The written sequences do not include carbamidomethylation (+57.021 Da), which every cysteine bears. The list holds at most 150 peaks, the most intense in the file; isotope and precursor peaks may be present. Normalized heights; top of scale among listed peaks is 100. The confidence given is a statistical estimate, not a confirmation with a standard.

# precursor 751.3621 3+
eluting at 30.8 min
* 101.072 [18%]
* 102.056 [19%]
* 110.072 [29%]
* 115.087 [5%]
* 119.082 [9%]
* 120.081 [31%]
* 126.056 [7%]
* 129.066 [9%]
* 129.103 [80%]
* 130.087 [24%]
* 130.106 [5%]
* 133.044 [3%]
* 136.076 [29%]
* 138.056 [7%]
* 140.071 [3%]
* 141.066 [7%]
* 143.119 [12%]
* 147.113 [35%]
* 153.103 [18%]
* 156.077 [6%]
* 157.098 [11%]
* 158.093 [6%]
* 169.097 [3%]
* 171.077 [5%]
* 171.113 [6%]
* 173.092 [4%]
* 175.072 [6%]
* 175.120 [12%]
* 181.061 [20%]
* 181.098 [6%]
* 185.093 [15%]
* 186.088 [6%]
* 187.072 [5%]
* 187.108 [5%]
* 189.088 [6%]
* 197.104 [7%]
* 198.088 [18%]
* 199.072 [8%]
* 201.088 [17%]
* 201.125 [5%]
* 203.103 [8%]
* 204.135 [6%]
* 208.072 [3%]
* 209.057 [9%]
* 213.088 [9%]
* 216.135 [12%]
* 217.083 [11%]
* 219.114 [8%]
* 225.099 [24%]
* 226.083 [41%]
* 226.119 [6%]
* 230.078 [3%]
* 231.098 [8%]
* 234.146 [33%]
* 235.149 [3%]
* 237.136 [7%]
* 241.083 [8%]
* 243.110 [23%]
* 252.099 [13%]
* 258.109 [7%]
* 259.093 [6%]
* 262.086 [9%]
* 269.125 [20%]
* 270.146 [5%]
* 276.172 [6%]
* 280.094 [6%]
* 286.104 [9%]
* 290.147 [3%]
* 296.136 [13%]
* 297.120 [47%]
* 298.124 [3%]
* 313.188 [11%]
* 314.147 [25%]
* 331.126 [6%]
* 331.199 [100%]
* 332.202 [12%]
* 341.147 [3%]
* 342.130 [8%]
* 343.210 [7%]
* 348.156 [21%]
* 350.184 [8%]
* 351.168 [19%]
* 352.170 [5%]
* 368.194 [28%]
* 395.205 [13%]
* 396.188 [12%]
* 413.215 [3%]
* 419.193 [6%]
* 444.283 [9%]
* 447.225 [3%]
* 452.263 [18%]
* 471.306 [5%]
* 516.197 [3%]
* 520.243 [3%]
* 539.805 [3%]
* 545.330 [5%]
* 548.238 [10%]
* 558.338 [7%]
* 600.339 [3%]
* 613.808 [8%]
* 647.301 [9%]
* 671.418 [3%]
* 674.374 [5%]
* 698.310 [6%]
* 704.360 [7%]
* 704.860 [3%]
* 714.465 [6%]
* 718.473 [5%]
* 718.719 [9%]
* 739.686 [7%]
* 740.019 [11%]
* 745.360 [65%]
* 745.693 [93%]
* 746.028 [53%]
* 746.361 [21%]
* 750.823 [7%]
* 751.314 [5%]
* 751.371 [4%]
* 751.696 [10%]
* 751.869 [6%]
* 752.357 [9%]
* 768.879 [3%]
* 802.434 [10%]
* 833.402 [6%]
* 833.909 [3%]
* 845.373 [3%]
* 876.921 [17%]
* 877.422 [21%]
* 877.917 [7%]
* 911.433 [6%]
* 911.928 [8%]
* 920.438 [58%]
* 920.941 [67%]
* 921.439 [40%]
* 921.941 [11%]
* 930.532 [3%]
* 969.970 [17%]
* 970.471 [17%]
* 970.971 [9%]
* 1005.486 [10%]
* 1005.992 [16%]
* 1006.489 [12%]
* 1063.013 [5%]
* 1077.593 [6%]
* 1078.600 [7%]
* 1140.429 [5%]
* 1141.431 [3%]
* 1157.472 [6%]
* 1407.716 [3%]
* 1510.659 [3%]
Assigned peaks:
147.113	y1
234.146	y2
331.199	y3
444.283	y4
545.330	y5
674.374	y6
802.434	y7
930.532	y8
1077.593	y9
1407.716	y12
704.360	y12²⁺
768.879	y13²⁺
833.402	y14²⁺
876.921	y15²⁺
920.438	y16²⁺
969.970	y17²⁺
1005.486	y18²⁺
243.110	b2
314.147	b3
413.215	b4
845.373	b8
129.103	y1-H2O
130.087	y1-NH3
216.135	y2-H2O
313.188	y3-H2O
157.098	y3-H2O²⁺
911.433	y16-H2O²⁺
911.928	y16-NH3²⁺
225.099	b2-H2O
226.083	b2-NH3
296.136	b3-H2O
297.120	b3-NH3
395.205	b4-H2O
396.188	b4-NH3
698.310	b7-H2O
1157.472	b11-H2O
101.072	a1
745.360	precursor-H2O³⁺
143.119	int. AV-CO
158.093	int. NA-CO
169.097	int. VS-H2O
171.113	int. AV
175.072	int. SS
185.093	int. PS
186.088	int. NA
187.108	int. VS
189.088	int. SE-CO
199.072	int. SE-H2O
203.103	int. ET-CO
213.088	int. ET-H2O
217.083	int. SE
230.078	int. ND
231.098	int. ET
241.083	int. EE-H2O
258.109	int. QE
259.093	int. EE
276.172	int. FK
331.126	int. TND
102.056	imm E
120.081	imm F
130.106	y1-H2O iso1
235.149	y2 iso1
298.124	b3-NH3 iso1
332.202	y3 iso1
704.860	y12²⁺ iso1
745.693	precursor-H2O³⁺ iso1
746.028	precursor-H2O³⁺ iso2
746.361	precursor-H2O³⁺ iso3
833.909	y14²⁺ iso1
877.422	y15²⁺ iso1
877.917	y15²⁺ iso2
920.941	y16²⁺ iso1
921.439	y16²⁺ iso2
921.941	y16²⁺ iso3
970.471	y17²⁺ iso1
970.971	y17²⁺ iso2
1005.992	y18²⁺ iso1
1006.489	y18²⁺ iso2
1078.600	y9 iso1
Proposed sequence: QNAVSSEETNDFKQETLPSK
Match confidence: 99%
Runners-up: -
Mods: none | Formula: C94H150N26O38 | Calculated monoisotopic mass: 2251.0604 Da | Precursor error: +1.8 ppm | Intensity explained: 69% | Bond coverage: 16 of 19 | Source protein: Osteopontin (SPP1, P10451) | Residues: 58-77 | Observed mass: 2251.064 Da

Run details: In terms of species, the sample is from Homo sapiens. The data were collected using HCD fragmentation.